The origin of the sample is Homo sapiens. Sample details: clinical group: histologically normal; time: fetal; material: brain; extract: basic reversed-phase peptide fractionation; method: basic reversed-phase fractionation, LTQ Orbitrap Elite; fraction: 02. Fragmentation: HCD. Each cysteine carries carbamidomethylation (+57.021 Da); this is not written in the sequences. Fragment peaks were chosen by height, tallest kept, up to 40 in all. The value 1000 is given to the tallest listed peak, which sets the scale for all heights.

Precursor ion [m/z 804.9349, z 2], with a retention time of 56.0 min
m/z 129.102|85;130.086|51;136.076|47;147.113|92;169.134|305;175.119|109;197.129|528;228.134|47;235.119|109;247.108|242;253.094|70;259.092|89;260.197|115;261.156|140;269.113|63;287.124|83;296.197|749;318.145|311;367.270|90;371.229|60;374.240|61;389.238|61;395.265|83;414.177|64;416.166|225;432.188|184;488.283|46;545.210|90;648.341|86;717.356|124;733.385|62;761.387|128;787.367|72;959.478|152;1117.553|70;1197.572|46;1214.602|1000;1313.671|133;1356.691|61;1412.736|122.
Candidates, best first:
1. PVVVPSAPEVQETTR (99%)
Calculated monoisotopic mass: 1607.8519 Da
Matched intensity: 56%
Bonds covered: 7 of 14
Measured neutral mass: 1607.855 Da
Labelled peaks: 169.134 a2 | 175.119 y1 | 197.129 b2 | 228.134 int VQ | 296.197 b3 | 367.270 a4 | 395.265 b4 | 733.385 y6 | 959.478 y8 | 1117.553 y10 | 1197.572 y11-NH3 | 1214.602 y11 | 1313.671 y12 | 1412.736 y13